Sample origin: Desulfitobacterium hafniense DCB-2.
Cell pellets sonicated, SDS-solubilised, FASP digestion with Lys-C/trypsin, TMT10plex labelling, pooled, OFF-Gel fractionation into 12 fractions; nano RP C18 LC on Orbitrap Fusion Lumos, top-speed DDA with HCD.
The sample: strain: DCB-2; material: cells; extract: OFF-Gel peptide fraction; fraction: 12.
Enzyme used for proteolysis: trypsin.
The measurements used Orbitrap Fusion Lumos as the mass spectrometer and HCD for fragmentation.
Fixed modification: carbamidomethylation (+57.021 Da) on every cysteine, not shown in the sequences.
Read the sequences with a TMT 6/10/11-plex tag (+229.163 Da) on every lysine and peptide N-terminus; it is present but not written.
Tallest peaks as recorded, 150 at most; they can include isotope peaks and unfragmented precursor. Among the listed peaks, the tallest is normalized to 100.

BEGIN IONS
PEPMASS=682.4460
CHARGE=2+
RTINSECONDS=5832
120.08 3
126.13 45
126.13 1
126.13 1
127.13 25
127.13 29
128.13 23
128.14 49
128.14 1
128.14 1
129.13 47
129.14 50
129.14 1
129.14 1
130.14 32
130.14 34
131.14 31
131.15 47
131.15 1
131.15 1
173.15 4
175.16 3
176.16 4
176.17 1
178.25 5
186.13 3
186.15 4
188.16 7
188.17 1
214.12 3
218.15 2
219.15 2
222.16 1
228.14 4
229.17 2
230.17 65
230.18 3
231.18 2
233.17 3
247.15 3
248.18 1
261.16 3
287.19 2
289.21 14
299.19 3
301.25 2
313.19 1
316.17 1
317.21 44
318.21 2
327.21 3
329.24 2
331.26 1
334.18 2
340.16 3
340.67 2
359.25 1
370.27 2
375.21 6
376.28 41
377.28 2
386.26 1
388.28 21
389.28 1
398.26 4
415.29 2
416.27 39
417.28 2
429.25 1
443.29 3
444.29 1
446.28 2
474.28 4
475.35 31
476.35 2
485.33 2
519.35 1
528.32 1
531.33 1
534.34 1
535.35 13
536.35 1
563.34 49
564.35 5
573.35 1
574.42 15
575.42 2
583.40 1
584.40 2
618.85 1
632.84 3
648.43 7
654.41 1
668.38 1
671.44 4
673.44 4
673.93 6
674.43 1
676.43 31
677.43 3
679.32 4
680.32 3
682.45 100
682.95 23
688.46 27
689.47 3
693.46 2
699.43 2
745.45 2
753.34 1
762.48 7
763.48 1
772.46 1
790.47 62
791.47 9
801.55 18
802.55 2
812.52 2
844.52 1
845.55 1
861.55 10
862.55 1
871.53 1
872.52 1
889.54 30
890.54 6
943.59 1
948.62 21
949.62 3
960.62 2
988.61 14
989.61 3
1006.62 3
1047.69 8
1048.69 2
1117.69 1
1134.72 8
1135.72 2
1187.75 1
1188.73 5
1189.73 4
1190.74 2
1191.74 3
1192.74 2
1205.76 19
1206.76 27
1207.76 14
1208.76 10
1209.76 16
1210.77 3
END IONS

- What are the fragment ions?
  120.08 = imm F, 126.13 = tag reporter, 126.13 = tag reporter, 126.13 = tag reporter, 127.13 = tag reporter, 127.13 = tag reporter, 128.13 = tag reporter, 128.14 = tag reporter, 128.14 = tag reporter, 128.14 = tag reporter, 129.13 = tag reporter, 129.14 = tag reporter, 129.14 = tag reporter, 129.14 = tag reporter, 130.14 = tag reporter, 130.14 = tag reporter, 131.14 = tag reporter, 131.15 = tag reporter, 131.15 = tag reporter, 131.15 = tag reporter, 186.13 = int. NV-CO, 214.12 = int. NV, 219.15 = int. VF-CO, 228.14 = int. LN, 230.17 = cleaved tag, 231.18 = cleaved tag iso1, 233.17 = int. FL-CO, 247.15 = int. VF, 261.16 = int. FL, 289.21 = a1, 313.19 = int. NVV, 317.21 = b1, 318.21 = b1 iso1, 327.21 = int. LNV, 359.25 = y1-NH3, 375.21 = int. FLN, 376.28 = y1, 377.28 = y1 iso1, 388.28 = a2, 389.28 = a2 iso1, 398.26 = b2-H2O, 416.27 = b2, 417.28 = b2 iso1, 474.28 = int. VFLN, 475.35 = y2, 476.35 = y2 iso1, 535.35 = a3, 536.35 = a3 iso1, 563.34 = b3, 564.35 = b3 iso1, 574.42 = y3, 575.42 = y3 iso1, 648.43 = a4, 671.44 = y4-NH3, 673.44 = prec-H2O^2+, 673.93 = prec-NH3^2+, 674.43 = prec-NH3^2+ iso1, 676.43 = b4, 677.43 = b4 iso1, 682.45 = prec^2+, 682.95 = prec^2+ iso1, 688.46 = y4, 689.47 = y4 iso1, 762.48 = a5, 763.48 = a5 iso1, 772.46 = b5-H2O, 790.47 = b5, 791.47 = b5 iso1, 801.55 = y5, 802.55 = y5 iso1, 861.55 = a6, 862.55 = a6 iso1, 871.53 = b6-H2O, 872.52 = b6-NH3, 889.54 = b6, 890.54 = b6 iso1, 948.62 = y6, 949.62 = y6 iso1, 960.62 = a7, 988.61 = b7, 989.61 = b7 iso1, 1047.69 = y7, 1048.69 = y7 iso1

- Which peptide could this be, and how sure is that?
  SVFLNVVK [0.99]

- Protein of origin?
  AAA ATPase (Dhaf_2042, B8FRU1), residues 258 to 265.

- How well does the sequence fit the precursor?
  The computed m/z is 682.4393; the error is therefore +9.8 ppm.